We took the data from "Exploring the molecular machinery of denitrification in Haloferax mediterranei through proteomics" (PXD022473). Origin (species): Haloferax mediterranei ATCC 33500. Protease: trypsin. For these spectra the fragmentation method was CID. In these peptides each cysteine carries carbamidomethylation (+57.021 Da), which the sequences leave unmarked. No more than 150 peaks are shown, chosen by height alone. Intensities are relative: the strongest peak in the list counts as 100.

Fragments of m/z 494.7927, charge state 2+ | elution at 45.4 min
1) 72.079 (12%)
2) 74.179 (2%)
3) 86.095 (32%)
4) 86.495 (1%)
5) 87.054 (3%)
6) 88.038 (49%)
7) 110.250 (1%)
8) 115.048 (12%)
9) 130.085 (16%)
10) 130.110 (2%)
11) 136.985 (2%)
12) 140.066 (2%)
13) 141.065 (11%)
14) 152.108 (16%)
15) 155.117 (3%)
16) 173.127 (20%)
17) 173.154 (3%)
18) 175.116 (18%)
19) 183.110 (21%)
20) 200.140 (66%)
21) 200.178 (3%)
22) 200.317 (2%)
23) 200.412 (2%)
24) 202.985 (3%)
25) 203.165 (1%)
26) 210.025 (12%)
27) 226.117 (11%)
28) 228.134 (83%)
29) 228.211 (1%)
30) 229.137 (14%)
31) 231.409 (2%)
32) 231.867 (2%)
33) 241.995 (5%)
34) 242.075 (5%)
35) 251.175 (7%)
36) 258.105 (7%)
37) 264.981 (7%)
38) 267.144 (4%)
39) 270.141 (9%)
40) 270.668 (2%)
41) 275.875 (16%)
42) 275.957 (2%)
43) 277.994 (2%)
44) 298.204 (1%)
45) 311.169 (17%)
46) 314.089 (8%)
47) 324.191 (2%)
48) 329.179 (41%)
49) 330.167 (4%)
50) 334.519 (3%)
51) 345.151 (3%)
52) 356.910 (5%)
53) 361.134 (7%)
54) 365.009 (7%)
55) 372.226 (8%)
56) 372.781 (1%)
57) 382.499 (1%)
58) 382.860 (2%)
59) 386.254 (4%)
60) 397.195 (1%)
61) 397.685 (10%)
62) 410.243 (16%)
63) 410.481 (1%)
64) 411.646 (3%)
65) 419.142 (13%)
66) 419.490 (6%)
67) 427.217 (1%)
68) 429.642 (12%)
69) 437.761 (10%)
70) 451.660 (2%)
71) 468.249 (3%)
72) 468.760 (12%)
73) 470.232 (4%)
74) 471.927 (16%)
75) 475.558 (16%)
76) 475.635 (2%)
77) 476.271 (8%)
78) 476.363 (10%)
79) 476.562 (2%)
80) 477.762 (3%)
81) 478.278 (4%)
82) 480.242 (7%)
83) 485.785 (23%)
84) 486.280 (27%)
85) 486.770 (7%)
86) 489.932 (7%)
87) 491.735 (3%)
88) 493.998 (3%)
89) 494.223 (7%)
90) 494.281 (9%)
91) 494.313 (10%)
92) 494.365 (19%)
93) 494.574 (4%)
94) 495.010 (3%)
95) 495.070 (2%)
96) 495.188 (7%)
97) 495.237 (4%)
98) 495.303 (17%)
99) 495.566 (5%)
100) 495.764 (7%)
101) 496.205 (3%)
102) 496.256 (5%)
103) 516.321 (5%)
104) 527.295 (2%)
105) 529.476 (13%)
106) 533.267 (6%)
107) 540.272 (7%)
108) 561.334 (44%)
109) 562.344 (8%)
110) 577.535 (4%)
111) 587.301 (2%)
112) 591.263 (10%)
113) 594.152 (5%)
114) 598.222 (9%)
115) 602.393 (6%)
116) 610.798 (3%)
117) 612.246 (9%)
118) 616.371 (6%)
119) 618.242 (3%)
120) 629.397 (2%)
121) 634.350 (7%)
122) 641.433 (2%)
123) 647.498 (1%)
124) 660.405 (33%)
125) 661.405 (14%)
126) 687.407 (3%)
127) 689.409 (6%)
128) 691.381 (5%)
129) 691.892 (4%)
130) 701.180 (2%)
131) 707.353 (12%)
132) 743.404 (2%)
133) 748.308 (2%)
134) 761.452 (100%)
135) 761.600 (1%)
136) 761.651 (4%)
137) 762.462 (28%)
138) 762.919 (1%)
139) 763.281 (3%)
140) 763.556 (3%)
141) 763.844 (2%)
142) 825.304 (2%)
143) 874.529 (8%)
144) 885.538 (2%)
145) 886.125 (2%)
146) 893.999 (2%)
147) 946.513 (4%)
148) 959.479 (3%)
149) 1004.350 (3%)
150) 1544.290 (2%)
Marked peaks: 175.116 -> y1; 561.334 -> y5; 660.405 -> y6; 761.452 -> y7; 874.529 -> y8; 228.134 -> b2; 329.179 -> b3; 372.226 -> y7-H2O 2+; 311.169 -> b3-H2O; 410.243 -> b4-H2O; 87.054 -> a1; 200.140 -> a2; 485.785 -> precursor-H2O 2+; 486.280 -> precursor-NH3 2+; 72.079 -> Imm-V; 86.095 -> Imm-L/I; 229.137 -> b2 M+1; 661.405 -> y6 M+1; 762.462 -> y7 M+1
Putative IDs:
1. NLTVSTVVR, 99%
Formula: C42H77N13O14 | Cleavages seen: 5 of 8 | Protein match: DNA-directed RNA polymerase (rpoB'', I3R1G0) | Position in protein: 388-396 | Taxon: Haloferax mediterranei | Measured neutral mass: 987.571 Da | Residues whose order the peaks leave open: S5-V8